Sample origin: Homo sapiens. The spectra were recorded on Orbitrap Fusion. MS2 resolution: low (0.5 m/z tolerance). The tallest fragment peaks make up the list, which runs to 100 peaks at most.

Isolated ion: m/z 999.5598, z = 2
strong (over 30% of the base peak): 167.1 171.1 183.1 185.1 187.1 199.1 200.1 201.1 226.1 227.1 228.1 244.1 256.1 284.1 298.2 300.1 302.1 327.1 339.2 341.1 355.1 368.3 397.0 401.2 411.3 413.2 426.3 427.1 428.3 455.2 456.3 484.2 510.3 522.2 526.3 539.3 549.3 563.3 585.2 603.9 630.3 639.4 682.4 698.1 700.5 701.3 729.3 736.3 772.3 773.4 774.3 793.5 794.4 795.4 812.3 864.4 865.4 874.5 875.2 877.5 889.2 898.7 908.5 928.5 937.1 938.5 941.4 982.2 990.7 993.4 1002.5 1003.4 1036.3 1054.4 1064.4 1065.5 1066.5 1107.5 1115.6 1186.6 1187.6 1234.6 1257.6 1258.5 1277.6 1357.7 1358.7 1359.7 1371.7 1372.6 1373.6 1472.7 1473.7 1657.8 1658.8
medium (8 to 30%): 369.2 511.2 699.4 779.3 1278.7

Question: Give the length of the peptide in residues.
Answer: Number of residues: 19.

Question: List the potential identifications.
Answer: NLINATNAALQTPLHVAAR[+10.0083]
Estimated probability: 99%

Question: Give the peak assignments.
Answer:
- y7+, 773.4
- y10+, 1115.6
- b2+, 228.1
- a2+, 200.1
- y8+, 874.5
- y11+, 1186.6
- y14+, 1472.7
- y9+, 1002.5
- y16+, 1657.8
- y1+, 185.1
- y13+, 1371.7
- y13+ M+1, 1372.6
- b3+, 341.1
- y12+, 1257.6
- y16+ M+1, 1658.8
- p-H2O++, 990.7
- y11+ M+1, 1187.6
- y14+ M+1, 1473.7
- y3+, 327.1
- y12+ M+1, 1258.5
- y5+, 563.3
- b4+, 455.2
- y4+, 426.3
- y7+ M+1, 774.3
- b5+, 526.3
- b8+, 812.3
- y9+ M+1, 1003.4
- y2+, 256.1
- y15++, 772.3

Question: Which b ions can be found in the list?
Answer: b2, b3, b4, b5 and b8.

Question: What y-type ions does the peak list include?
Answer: y1, y2, y3, y4, y5, y7, y8, y9, y10, y11, y12, y13, y14, y15 and y16.